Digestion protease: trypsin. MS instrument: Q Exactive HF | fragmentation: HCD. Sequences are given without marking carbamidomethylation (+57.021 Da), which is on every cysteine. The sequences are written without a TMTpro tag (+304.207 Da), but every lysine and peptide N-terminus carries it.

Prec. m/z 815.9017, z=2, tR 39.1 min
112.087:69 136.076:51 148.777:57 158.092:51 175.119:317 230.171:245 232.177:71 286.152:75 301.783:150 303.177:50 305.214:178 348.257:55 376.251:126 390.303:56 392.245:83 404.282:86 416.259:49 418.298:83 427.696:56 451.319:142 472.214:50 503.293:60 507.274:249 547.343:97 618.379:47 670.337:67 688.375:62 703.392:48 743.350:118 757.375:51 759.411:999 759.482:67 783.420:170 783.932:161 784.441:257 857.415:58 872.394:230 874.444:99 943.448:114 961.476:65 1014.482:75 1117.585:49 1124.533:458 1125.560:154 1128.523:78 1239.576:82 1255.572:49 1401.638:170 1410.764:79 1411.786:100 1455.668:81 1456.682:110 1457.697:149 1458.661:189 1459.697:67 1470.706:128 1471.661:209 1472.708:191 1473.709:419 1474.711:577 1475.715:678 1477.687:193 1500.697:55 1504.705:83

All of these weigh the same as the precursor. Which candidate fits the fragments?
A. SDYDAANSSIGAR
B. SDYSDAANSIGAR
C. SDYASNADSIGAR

B, peptide SDYSDAANSIGAR. Match counts for b and y ions: 12 for A, 19 for B and 12 for C.

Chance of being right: 99%
Peaks accounted for: 112.087 [immonium R-NH3], 136.076 [immonium Y], 158.092 [y1-NH3], 175.119 [y1], 286.152 [y3-NH3], 303.177 [y3], 305.214 [intact tag], 392.245 [b1], 416.259 [y4], 503.293 [y5], 507.274 [b2], 670.337 [b3], 688.375 [y7], 757.375 [b4], 759.411 [y8], 857.415 [y9-NH3], 872.394 [b5], 874.444 [y9], 943.448 [b6], 961.476 [y10], 1014.482 [b7], 1124.533 [y11], 1128.523 [b8], 1239.576 [y12], 1456.682 [b12], 1457.697 [b12+i]